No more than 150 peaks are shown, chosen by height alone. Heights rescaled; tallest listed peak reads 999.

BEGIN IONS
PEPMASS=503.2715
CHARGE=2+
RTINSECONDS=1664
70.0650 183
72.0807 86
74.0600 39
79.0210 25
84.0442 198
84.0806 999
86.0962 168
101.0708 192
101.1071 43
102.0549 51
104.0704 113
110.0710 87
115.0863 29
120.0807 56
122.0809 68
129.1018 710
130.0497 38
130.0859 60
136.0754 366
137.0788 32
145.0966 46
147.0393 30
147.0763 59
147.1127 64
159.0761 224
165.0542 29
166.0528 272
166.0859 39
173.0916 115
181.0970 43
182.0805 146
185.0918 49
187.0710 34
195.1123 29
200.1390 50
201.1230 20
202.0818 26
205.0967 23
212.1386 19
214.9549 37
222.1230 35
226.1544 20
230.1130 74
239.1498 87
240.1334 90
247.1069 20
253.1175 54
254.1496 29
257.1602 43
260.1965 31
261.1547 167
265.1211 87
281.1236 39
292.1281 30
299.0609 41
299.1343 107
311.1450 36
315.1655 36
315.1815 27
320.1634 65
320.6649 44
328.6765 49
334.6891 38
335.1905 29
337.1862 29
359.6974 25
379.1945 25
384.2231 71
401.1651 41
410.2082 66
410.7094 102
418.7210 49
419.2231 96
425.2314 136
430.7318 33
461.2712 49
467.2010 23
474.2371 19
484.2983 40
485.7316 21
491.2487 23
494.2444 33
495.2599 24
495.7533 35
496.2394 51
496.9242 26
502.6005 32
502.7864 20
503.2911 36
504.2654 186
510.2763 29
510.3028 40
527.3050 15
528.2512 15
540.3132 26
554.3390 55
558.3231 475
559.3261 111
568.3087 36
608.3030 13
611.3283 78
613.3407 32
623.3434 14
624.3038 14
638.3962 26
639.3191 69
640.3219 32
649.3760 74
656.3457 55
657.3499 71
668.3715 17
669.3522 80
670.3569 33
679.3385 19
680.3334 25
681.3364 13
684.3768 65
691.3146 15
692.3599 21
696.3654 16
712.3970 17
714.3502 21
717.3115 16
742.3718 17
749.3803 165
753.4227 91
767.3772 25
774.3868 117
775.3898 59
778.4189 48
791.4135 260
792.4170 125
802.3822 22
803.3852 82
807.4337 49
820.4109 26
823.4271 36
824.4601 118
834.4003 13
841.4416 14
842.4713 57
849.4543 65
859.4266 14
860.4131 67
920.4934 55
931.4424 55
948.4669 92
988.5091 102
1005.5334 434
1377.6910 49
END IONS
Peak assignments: 182.0805 y(1); 253.1175 y(2); 496.2394 y(4); 692.3599 y(6); 749.3803 y(7); 257.1602 b(2); 510.3028 b(5); 638.3962 b(6); 753.4227 b(7); 824.4601 b(8); 859.4266 y(8)-H2O; 860.4131 y(8)-NH3; 239.1498 b(2)-H2O; 240.1334 b(2)-NH3; 807.4337 b(8)-NH3; 101.1071 a(1); 1005.5334 precursor; 70.0650 immonium P; 72.0807 immonium V; 84.0442 immonium Q-NH3; 84.0806 immonium K-NH3; 101.0708 immonium Q; 136.0754 immonium Y; 137.0788 immonium Y M+1
Peptide: KQGPVKDAY
Posterior probability: 98%
Modified residues: none | Molecular formula: C45H72N12O14 | Mass error: -0.6 ppm | Intensity explained: 32% | Bonds covered: 6 of 8 | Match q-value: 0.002 | Organism: Homo sapiens | Neutral mass: 1004.528 Da | Residues whose order the peaks leave open: K1-Q2, P4-V5

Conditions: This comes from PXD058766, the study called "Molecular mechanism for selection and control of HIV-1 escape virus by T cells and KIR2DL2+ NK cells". Organisms in this study: Homo sapiens and Human immunodeficiency virus 1. Experimental condition: strain: CD4.221-C*12:02; material: B lymphoblastoid cells; treatment: HIV-1 NL4-3 infection; genotype: virus wild type; time: 3 days post infection; extract: HLA class I peptides (W6/32 immunoprecipitation); fraction: even fraction pool. The spectra come from peptides that were not subjected to protease digestion. What were the spectra measured on? Q Exactive HF.